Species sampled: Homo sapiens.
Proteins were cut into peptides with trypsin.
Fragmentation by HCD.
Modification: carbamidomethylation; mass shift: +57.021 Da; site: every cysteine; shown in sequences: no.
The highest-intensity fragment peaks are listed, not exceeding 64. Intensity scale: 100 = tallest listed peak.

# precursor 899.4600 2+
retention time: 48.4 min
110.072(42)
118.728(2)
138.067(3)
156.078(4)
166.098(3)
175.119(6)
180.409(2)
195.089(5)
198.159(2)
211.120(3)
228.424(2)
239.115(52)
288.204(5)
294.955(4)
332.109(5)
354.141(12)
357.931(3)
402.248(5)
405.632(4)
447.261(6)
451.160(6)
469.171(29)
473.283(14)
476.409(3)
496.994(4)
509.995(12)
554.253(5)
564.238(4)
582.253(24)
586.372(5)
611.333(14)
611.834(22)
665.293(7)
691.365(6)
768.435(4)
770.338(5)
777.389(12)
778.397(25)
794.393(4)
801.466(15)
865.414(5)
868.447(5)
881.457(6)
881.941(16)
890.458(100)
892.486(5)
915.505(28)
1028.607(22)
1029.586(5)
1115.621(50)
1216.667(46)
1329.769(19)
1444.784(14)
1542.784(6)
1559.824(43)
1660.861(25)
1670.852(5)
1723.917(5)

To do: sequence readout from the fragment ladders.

The precursor m/z of 899.4600 at charge 2+ translates to a neutral mass of 1796.905 Da.

The y ladder begins at 19.018 (water plus a proton) and is read from the C-terminus:
y1 175.119: +156.101 = R
y2 288.204: +113.085 = L/I
y3 402.248: +114.044 = N
y4 473.283: +71.035 = A
y5 586.372: +113.089 = L/I
y7 801.466: +215.094 = possibly N + T, or Q + S
y8 915.505: +114.039 = N
y9 1028.607: +113.102 = L/I
y10 1115.621: +87.014 = S
y11 1216.667: +101.046 = T
y12 1329.769: +113.102 = L/I
y13 1444.784: +115.015 = D
y14 1559.824: +115.040 = D
y15 1660.861: +101.037 = T
Interval from the last y ion to the full peptide (MH+): 137.05 = H

Reading from the N-terminal end, the b series starts at a proton (1.007):
b2 239.115: +238.108 = possibly H + T
b3 354.141: +115.026 = D
b4 469.171: +115.030 = D
b5 582.253: +113.082 = L/I
b7 770.338: +188.085 = possibly S + T

Together the steps give HTDDLTSLN[gap 215.094]LANLR, with each open stretch written as its mass. Any L could be I.

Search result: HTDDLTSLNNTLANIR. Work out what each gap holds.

215.094 Da is NT, whose residues add up to 215.091.
The peptide's calculated mass is 1796.902 Da.

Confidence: secure
Fragment annotation: 110.072 is immonium H; 175.119 is y1; 211.120 is a2; 239.115 is b2; 288.204 is y2; 332.109 is internal-TDD; 354.141 is b3; 402.248 is y3; 451.160 is b4-H2O; 469.171 is b4; 473.283 is y4; 564.238 is b5-H2O; 582.253 is b5; 586.372 is y5; 665.293 is b6-H2O; 770.338 is b7; 801.466 is y7; 865.414 is b8-H2O; 890.458 is parent-H2O^2; 915.505 is y8; 1028.607 is y9; 1115.621 is y10; 1216.667 is y11; 1329.769 is y12; 1444.784 is y13; 1542.784 is y14-NH3; 1559.824 is y14; 1660.861 is y15